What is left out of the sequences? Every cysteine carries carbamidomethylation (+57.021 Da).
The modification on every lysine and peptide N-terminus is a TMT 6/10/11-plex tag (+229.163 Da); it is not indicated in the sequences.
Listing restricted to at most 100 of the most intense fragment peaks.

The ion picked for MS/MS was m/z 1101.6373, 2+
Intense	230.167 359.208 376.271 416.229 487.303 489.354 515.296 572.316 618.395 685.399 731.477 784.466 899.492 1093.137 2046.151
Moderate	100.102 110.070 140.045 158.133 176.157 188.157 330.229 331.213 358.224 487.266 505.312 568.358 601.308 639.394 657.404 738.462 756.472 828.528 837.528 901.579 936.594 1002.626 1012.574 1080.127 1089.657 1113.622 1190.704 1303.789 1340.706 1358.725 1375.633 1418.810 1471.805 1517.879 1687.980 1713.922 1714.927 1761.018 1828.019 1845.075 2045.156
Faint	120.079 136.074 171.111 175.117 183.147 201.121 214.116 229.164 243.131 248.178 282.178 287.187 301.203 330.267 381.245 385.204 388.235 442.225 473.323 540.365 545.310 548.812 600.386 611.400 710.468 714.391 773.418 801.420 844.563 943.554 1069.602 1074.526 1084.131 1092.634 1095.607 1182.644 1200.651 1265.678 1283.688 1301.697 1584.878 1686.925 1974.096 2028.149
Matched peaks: [(376.271, "y1 +K"), (489.354, "y2 +I"), (618.395, "y3 +E"), (731.477, "y4 +L"), (844.563, "y5 +I"), (901.579, "y6 +G"), (1002.626, "y7 +T"), (1089.657, "y8 +S"), (1190.704, "y9 +T"), (1303.789, "y10 +L"), (1418.810, "y11 +D"), (1517.879, "y12 +V"), (1687.980, "y14 +GL"), (359.208, "b1 +E"), (416.229, "b2 +G"), (515.296, "b3 +V"), (572.316, "b4 +G"), (685.399, "b5 +L"), (784.466, "b6 +V"), (899.492, "b7 +D"), (1012.574, "b8 +L"), (1113.622, "b9 +T"), (1200.651, "b10 +S"), (1301.697, "b11 +T"), (1358.725, "b12 +G"), (1471.805, "b13 +I"), (1584.878, "b14 +L"), (1713.922, "b15 +E"), (600.386, "y3-H2O"), (1095.607, "b9-H2O"), (1182.644, "b10-H2O"), (1283.688, "b11-H2O"), (1340.706, "b12-H2O"), (331.213, "a1"), (388.235, "a2"), (487.303, "a3"), (657.404, "a5"), (756.472, "a6"), (1092.634, "precursor-H2O^2"), (171.111, "internal GL"), (214.116, "internal GVG"), (243.131, "internal LE"), (385.204, "internal GLVD"), (230.167, "tag ion")]
Suggested sequence: EGVGLVDLTSTGILEIK
Match probability: 90%
Competing matches: none in contention
Share of listed intensity explained: 68% | Bond coverage: 16 of 16 | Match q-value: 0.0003 | Protein: FAD-dependent oxidoreductase (NEMVEDRAFT_v1g89573, A7RQ00) | Location: 479-495 | Protein's organism: Nematostella vectensis | Order taken from the database: none

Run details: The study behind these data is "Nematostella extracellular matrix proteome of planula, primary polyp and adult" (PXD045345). The sample analysed here came from Nematostella vectensis. Conditions of this sample: material: decellularized mesoglea (extracellular matrix). enzyme=trypsin. These spectra were measured on Q Exactive.